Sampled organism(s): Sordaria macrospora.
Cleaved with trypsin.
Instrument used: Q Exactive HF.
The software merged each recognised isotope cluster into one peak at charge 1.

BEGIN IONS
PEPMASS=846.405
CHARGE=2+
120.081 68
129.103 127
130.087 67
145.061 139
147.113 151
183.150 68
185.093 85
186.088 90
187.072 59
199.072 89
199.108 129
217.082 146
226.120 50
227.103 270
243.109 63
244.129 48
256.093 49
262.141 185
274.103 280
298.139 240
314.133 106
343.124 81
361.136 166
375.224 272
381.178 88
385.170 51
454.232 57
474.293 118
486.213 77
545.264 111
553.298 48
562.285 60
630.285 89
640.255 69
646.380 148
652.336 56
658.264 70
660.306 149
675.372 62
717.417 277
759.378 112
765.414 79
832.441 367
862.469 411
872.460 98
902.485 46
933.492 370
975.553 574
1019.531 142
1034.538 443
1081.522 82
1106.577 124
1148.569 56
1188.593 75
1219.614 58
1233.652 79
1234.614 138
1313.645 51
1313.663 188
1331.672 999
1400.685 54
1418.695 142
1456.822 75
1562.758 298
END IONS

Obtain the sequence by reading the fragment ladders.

For the precursor at m/z 846.405 in charge state 2+, the neutral mass is 1690.795 Da.

Take water plus a proton (19.018) as the start and read the y series from the C-terminus:
y1 147.113: +128.095 = K
y2 262.141: +115.028 = D
y3 375.224: +113.083 = L/I
y4 474.293: +99.069 = V
y6 646.380: +172.087 = possibly A + T (order not shown)
y7 717.417: +71.037 = A
y8 832.441: +115.024 = maybe D
y9 933.492: +101.051 = T
y10 1034.538: +101.046 = T
y12 1234.614: +200.076 = possibly A + E (order not shown)
y13 1331.672: +97.058 = P
y14 1418.695: +87.023 = S
Interval from the last y ion to the full peptide (MH+): 273.11 = possibly C(+57.02) + L/I, or S + W (order not shown)

b ladder, starting at 1.007 for a proton, read from the N-terminus:
b2 145.061: +144.054 = possibly G + S (order not shown)
b3 274.103: +129.042 = E
b4 361.136: +87.033 = S
b(n) 658.264: +297.128 = residues not identified by this step

So far the sequence reads <gap 144.054>ESP<gap 200.076>TT<gap 115.024>A<gap 172.087>VLDK, with masses in place of the unread parts. L is written for L/I.

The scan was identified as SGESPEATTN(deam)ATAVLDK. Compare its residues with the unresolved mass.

144.054: SG, 144.053 by calculation
200.076: EA, 200.080 by calculation
115.024: N(deam), 115.027 by calculation
172.087: TA, 172.085 by calculation
Its calculated mass is 1690.790 Da, and the precursor gives 1690.795.

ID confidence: 0.99
Ions assigned:
m/z 1331.67: y13
m/z 1034.54: y10
m/z 933.49: y9
m/z 832.44: y8
m/z 274.10: b3
m/z 717.42: y7
m/z 375.22: y3
m/z 227.10: int PE
m/z 298.14: int PEA
m/z 1313.66: y13-H2O
m/z 262.14: y2
m/z 361.14: b4
m/z 147.11: y1
m/z 646.38: y6
m/z 217.08: int ES
m/z 1418.70: y14
m/z 145.06: b2
m/z 1234.61: y12
m/z 199.11: int PE-CO
m/z 129.10: y1-H2O
m/z 474.29: y4
m/z 314.13: int ESP
m/z 199.07: int ES-H2O
m/z 185.09: int SP
m/z 343.12: b4-H2O
m/z 658.26: b7
m/z 640.26: b7-H2O
m/z 130.09: y1-NH3
m/z 187.07: int GE
m/z 1400.69: y14-H2O
m/z 385.17: int SPEA
m/z 256.09: b3-H2O
m/z 244.13: y2-H2O